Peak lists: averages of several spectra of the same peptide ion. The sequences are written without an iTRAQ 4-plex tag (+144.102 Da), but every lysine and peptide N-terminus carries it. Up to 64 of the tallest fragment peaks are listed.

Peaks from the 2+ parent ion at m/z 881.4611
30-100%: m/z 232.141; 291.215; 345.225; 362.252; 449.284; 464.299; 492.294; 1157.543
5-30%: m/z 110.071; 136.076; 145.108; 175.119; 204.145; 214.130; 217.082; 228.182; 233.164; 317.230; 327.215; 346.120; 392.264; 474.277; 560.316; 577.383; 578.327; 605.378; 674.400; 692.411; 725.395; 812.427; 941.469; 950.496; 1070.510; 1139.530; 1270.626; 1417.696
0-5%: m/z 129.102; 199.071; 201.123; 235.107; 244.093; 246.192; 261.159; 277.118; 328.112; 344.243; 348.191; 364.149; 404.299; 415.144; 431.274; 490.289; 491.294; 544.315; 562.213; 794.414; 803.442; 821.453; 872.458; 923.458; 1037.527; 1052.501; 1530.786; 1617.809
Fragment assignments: y1 at 291.215, y2 at 362.252, y3 at 449.284, y4 at 578.327, y5 at 725.395, y6 at 812.427, y7 at 941.469, y8 at 1070.510, y9 at 1157.543, y10 at 1270.626, y11 at 1417.696, y12 at 1530.786, b1 at 232.141, b2 at 345.225, b3 at 492.294, b4 at 605.378, b5 at 692.411, b6 at 821.453, b7 at 950.496, b8 at 1037.527, y2-18 at 344.243, y3-18 at 431.274, y4-18 at 560.316, y6-18 at 794.414, y7-18 at 923.458, y8-18 at 1052.501, y9-18 at 1139.530, b2-18 at 327.215, b5-18 at 674.400, b6-18 at 803.442, a1 at 204.145, a2 at 317.230, a3 at 464.299, a4 at 577.383, prec-18^2 at 872.458, internal-SE-18 at 199.071, internal-IS at 201.123, internal-SE at 217.082, internal-IF-28 at 233.164, internal-SF at 235.107, internal-IF at 261.159, internal-FE at 277.118, internal-SEE-18 at 328.112, internal-SEE at 346.120, internal-FIS at 348.191, internal-ESF at 364.149, tag ion at 145.108
Likeliest peptide: SIFISEESFESAK, 99%
Modified residues: only the fixed ones | Chemical formula: C74[13C]6H124N16[15N]2O26 | Cleavages seen: 12 of 12 | Order not fixed by the main ion series: none

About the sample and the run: Taxonomy: Plasmodium falciparum. Fragmented by HCD.